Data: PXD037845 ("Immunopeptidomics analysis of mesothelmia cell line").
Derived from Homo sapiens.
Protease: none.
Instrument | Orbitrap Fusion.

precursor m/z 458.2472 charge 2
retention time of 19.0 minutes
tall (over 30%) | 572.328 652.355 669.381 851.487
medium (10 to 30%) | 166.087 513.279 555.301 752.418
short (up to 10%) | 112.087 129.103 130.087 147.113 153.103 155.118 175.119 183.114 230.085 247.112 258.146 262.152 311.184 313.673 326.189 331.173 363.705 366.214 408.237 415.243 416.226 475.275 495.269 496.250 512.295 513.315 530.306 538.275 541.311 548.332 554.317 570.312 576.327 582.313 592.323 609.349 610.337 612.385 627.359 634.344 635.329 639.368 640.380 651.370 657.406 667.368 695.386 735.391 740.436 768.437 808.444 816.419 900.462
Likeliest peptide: VM[Oxidation]PPGRSR
P(correct): 99%
Formula: C37H66N14O11S
Theoretical neutral mass: 914.4756 Da
Precursor error: +4.6 ppm
Intensity explained: 56%
Backbone bonds with an ion: 6 of 7
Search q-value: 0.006
Source protein: Epidermal growth factor receptor kinase substrate 8-like protein 1 (EPS8L1, Q8TE68)
Position in protein: 110-117
Protein's organism: Homo sapiens
Order taken from the database: G5-R6
Fragment annotation:
mz,ion
112.09,immonium R-17
175.12,y1
183.11,b2-64
247.11,b2
262.15,y2
311.18,PGR internal
326.19,y6-18^2
408.24,PPGR internal
475.28,y4
495.27,PPGRS internal
554.32,y5-18
555.30,y5-17
572.33,y5
651.37,y6-18
652.36,y6-17
669.38,y6
752.42,y7-64
816.42,y7